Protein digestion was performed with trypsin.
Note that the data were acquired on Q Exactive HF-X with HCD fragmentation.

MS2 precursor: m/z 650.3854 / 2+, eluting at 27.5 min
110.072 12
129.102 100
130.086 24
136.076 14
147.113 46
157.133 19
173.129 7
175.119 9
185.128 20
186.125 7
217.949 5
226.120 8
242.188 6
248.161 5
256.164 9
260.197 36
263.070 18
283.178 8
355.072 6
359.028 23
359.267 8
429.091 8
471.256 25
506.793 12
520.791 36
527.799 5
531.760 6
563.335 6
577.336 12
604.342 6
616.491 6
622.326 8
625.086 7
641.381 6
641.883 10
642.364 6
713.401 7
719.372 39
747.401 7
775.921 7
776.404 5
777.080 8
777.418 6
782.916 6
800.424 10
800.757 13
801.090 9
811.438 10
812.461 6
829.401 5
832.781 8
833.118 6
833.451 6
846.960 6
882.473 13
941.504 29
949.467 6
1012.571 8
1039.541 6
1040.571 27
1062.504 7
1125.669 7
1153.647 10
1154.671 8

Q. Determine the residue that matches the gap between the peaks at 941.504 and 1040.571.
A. Gap of 99.067 observed, consistent with residue mass 99.068 for valine (V).

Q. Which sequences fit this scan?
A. KIREGEVEVLK
Probability correct: 99%

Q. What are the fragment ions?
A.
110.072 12 ?
129.102 100 y1-H2O
130.086 24 y1-NH3
136.076 14 ?
147.113 46 y1
157.133 19 ?
173.129 7 ?
175.119 9 ?
185.128 20 ?
186.125 7 ?
217.949 5 ?
226.120 8 ?
242.188 6 b2
248.161 5 ?
256.164 9 ?
260.197 36 y2
263.070 18 ?
283.178 8 ?
355.072 6 ?
359.028 23 ?
359.267 8 y3
429.091 8 ?
471.256 25 b8++
506.793 12 ?
520.791 36 b9++
527.799 5 ?
531.760 6 ?
563.335 6 ?
577.336 12 b10++
604.342 6 ?
616.491 6 ?
622.326 8 ?
625.086 7 ?
641.381 6 precursor-H2O++
641.883 10 ?
642.364 6 ?
713.401 7 ?
719.372 39 ?
747.401 7 ?
775.921 7 ?
776.404 5 ?
777.080 8 ?
777.418 6 ?
782.916 6 ?
800.424 10 ?
800.757 13 ?
801.090 9 ?
811.438 10 ?
812.461 6 b7
829.401 5 ?
832.781 8 ?
833.118 6 ?
833.451 6 ?
846.960 6 ?
882.473 13 ?
941.504 29 b8
949.467 6 ?
1012.571 8 a9
1039.541 6 ?
1040.571 27 b9
1062.504 7 ?
1125.669 7 a10
1153.647 10 b10
1154.671 8 ?